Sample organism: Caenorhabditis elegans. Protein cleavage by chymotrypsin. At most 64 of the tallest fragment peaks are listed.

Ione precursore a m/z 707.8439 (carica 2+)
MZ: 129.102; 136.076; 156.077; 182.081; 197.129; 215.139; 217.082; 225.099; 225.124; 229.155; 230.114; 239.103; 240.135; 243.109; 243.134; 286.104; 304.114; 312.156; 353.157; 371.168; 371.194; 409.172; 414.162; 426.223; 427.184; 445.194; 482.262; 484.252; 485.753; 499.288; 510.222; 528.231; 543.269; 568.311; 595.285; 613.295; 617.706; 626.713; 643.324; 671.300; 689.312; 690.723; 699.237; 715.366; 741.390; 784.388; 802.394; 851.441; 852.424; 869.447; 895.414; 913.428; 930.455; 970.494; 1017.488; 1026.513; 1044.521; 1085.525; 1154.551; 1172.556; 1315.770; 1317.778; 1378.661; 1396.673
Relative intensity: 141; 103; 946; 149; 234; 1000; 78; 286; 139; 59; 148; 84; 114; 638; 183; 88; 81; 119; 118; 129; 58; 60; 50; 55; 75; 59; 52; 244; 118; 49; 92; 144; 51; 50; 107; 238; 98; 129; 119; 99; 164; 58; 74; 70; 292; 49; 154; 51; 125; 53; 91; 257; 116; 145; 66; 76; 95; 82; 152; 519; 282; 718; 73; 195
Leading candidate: ELSDTQKEIQSH, almost certain
Modified residues: none; Formula: C58H95N17O24; Precursor error: -0.2 ppm; Matched intensity: 67%; Cleavages seen: 11 of 11; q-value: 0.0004; Precursor neutral mass: 1413.673 Da; Residues whose order the peaks leave open: none
Fragment ions: y1 156.08, y2 243.11, y3 371.17, y4 484.25, y5 613.30, y6 741.39, y7 869.45, y8 970.49, y8²⁺ 485.75, y9 1085.53, y9²⁺ 543.27, y10 1172.56, y11²⁺ 643.32, b2 243.13, b4 445.19, b7 802.39, b9 1044.52, y2-H2O 225.10, y3-H2O 353.16, y5-H2O 595.29, y7-H2O 851.44, y7-NH3 852.42, y7-H2O²⁺ 426.22, b2-H2O 225.12, b3-H2O 312.16, b4-H2O 427.18, b5-H2O 528.23, b7-H2O 784.39, b8-H2O 913.43, b9-H2O 1026.51, a2 215.14, int DT 217.08, int TQ 230.11, int SDT-H2O 286.10, int SDT 304.11, int EIQ 371.19, int QKEI 499.29